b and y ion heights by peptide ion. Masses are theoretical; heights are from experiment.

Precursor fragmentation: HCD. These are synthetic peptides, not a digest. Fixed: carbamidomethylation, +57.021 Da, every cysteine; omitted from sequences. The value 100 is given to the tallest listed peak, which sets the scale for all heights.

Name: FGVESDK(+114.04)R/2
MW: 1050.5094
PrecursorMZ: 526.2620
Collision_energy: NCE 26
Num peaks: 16
175.119 9 y1
205.097 33 b2
304.166 24 b3
374.683 5 y5(2+)
417.257 17 y2
424.217 24 y6(2+)
433.208 11 b4
452.728 18 y7(2+)
520.240 2 b5
532.284 14 y3
619.316 72 y4
635.267 4 b6
748.358 100 y5
847.427 19 y6
877.405 1 b7
904.448 29 y7

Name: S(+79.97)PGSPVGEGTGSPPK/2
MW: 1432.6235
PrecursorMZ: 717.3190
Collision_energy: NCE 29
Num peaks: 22
147.113 1 y1
244.166 6 y2
265.058 7 b2
322.080 4 b3
341.218 39 y3
409.112 19 b4
428.250 3 y4
464.740 1 y10(2+)
485.272 4 y5
513.267 34 y11(2+)
556.783 48 y12(2+)
585.293 2 y13(2+)
586.320 3 y6
605.233 2 b6
633.820 11 y14(2+)
643.341 14 y7
772.384 10 y8
829.405 48 y9
928.473 11 y10
1025.526 100 y11
1112.558 40 y12
1169.580 7 y13

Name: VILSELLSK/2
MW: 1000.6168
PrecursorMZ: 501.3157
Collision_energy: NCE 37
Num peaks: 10
147.113 15 y1
213.160 84 b2
234.145 70 y2
326.244 2 b3
347.229 64 y3
460.313 36 y4
589.356 16 y5
676.388 65 y6
789.472 100 y7
902.556 11 y8

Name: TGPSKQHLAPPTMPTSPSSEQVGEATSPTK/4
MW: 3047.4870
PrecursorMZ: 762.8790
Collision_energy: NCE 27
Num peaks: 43
147.113 1 y1
159.076 3 b2
256.129 1 b3
345.213 20 y3
425.233 3 b8(2+)
432.245 18 y4
445.235 3 y9(2+)
460.751 15 b9(2+)
509.277 3 b10(2+)
533.293 10 y5
576.963 2 b17(3+)
599.315 5 b6
604.330 16 y6
605.973 2 b18(3+)
608.328 7 b12(2+)
673.848 46 b13(2+)
677.998 2 b20(3+)
709.344 24 y14(2+)
720.685 2 b21(3+)
733.373 11 y7
736.374 4 b7
752.860 3 y15(2+)
753.707 3 b22(3+)
772.898 11 b15(2+)
790.394 100 y8
816.414 39 b16(2+)
817.400 18 y24(3+)
849.458 4 b8
851.910 2 y17(2+)
889.463 31 y9
908.457 10 b18(2+)
920.495 35 b9
934.452 2 b28(3+)
951.973 5 b19(2+)
1016.481 11 y20(2+)
1017.521 18 y10
1080.523 29 b21(2+)
1130.057 3 b22(2+)
1146.564 4 y11
1233.596 3 y12
1258.608 2 b25(2+)
1346.688 4 b13
1417.681 5 y14